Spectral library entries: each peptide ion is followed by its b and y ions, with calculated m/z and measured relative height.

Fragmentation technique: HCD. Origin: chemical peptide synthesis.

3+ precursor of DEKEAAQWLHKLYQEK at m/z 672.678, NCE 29
147.113, 2642 "y1"
245.077, 1638 "b2"
276.155, 1367 "y2"
373.172, 782 "b3"
386.677, 239 "b7(2+)"
404.214, 669 "y3"
473.261, 2515 "y7(2+)"
479.717, 373 "b8(2+)"
502.214, 1949 "b4"
529.803, 630 "y8(2+)"
567.277, 1877 "y4"
573.251, 859 "b5"
604.788, 431 "b10(2+)"
622.843, 1197 "y9(2+)"
644.289, 534 "b6"
668.836, 1224 "b11(2+)"
680.361, 2856 "y5"
686.872, 1072 "y10(2+)"
722.391, 3252 "y11(2+)"
725.378, 618 "b12(2+)"
757.909, 7061 "y12(2+)"
772.347, 1170 "b7"
806.910, 265 "b13(2+)"
808.456, 3103 "y6"
822.431, 10000 "y13(2+)"
870.939, 401 "b14(2+)"
886.478, 3440 "y14(2+)"
935.460, 977 "b15(2+)"
945.515, 3250 "y7"
958.427, 539 "b8"
1058.599, 1023 "y8"
1071.510, 417 "b9"
1244.679, 461 "y9"

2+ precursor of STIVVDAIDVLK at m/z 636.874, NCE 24
147.113, 322 "y1"
189.087, 1376 "b2"
260.197, 350 "y2"
302.171, 3413 "b3"
359.265, 175 "y3"
387.224, 88 "y7(2+)"
401.239, 4119 "b4"
436.758, 83 "y8(2+)"
474.292, 853 "y4"
486.292, 204 "y9(2+)"
500.308, 1218 "b5"
542.834, 1925 "y10(2+)"
587.376, 720 "y5"
593.358, 108 "y11(2+)"
615.335, 224 "b6"
658.413, 1109 "y6"
686.372, 253 "b7"
773.440, 5815 "y7"
799.456, 181 "b8"
872.509, 10000 "y8"
914.483, 89 "b9"
971.577, 7280 "y9"
1013.551, 113 "b10"
1084.661, 1682 "y10"
1126.635, 82 "b11"

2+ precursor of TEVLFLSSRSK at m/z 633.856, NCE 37
147.113, 349 "y1"
231.098, 10000 "b2"
234.145, 188 "y2"
330.166, 3762 "b3"
339.201, 204 "y6(2+)"
390.246, 201 "y3"
412.735, 250 "y7(2+)"
443.250, 527 "b4"
477.278, 636 "y4"
518.811, 55 "y9(2+)"
564.310, 2954 "y5"
590.318, 97 "b5"
677.394, 3569 "y6"
824.462, 5596 "y7"
937.547, 3867 "y8"
1033.568, 46 "b9"
1036.615, 1505 "y9"
1165.658, 39 "y10"